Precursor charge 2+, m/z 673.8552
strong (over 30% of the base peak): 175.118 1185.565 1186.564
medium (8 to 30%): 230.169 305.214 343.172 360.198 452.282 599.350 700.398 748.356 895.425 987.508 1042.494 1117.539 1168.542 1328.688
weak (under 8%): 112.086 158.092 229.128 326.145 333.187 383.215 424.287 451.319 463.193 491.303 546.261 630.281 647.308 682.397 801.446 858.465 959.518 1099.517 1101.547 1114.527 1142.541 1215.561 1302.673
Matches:
#1 [TMTpro]-FFTTGENAR, 99%
Mods: a TMTpro tag on the N-terminus | Elemental formula: C54[13C]7H92N14[15N]2O18 | Theoretical neutral mass: 1345.6951 Da | Intensity explained: 47% | Cleavages seen: 8 of 8 | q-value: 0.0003 | Protein: Voltage-dependent calcium channel gamma-6 subunit (Cacng6, Q8VHW3) | Organism: Mus musculus | Order not fixed by the main ion series: none
Peak labels:
m/z 175.118: y1
m/z 360.198: y3
m/z 546.261: y5
m/z 647.308: y6
m/z 748.356: y7
m/z 895.425: y8
m/z 452.282: b1
m/z 599.350: b2
m/z 700.398: b3
m/z 801.446: b4
m/z 858.465: b5
m/z 987.508: b6
m/z 1101.547: b7
m/z 158.092: y1-17
m/z 229.128: y2-17
m/z 343.172: y3-17
m/z 630.281: y6-17
m/z 424.287: a1
m/z 959.518: a6
m/z 112.086: immonium R-17
m/z 305.214: intact tag

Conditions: organism=Mus musculus. Sample details: strain: C57BL/6J; genotype: wild type; mixed in run: ages 6, 15, 24 and 30 months. Digested with trypsin. Tandem mass spectra were obtained on Orbitrap Fusion Lumos.